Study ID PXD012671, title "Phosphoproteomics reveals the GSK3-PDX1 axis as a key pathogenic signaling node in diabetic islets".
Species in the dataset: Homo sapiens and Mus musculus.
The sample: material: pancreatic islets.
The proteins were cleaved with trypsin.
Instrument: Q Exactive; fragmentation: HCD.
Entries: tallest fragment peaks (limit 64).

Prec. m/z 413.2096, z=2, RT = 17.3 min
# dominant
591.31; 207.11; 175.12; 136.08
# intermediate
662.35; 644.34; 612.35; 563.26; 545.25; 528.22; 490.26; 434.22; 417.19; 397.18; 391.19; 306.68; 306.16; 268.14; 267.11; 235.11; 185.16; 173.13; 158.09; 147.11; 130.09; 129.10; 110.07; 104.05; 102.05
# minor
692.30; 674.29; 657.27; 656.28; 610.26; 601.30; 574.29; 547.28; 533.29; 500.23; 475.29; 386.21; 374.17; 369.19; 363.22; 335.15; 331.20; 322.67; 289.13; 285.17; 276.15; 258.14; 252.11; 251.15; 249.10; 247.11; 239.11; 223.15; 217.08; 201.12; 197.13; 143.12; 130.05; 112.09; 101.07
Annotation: y1 = 175.12 | y3 = 391.19 | y4 = 490.26 | y5 = 591.31 | y6 = 662.35 | b2 = 235.11 | y1-NH3 = 158.09 | y3-NH3 = 374.17 | y6-H2O = 644.34 | y6-H2O++ = 322.67 | a2 = 207.11 | internal TV-CO = 173.13 | internal TV = 201.12 | internal SE = 217.08 | imm E = 102.05 | imm R-NH3 = 112.09 | imm Y = 136.08
Top hit: YATVSER
Probability: 99%
Mods: none
Molecular formula: C35H56N10O13
Calculated monoisotopic mass: 824.4028 Da
Share of listed intensity explained: 50%
Protein: WASH complex subunit 5 (WASHC5, Q12768)
Position in protein: 330-336
Taxon: Homo sapiens
Order taken from the database: S5-E6
Probable second peptide in the scan: QREMEEQMR (3+), giving b2 = 285.17 | y2 = 306.16 | y3 = 434.22 | b4 = 545.25 | y4 = 563.26 | b5 = 674.29 | y5 = 692.30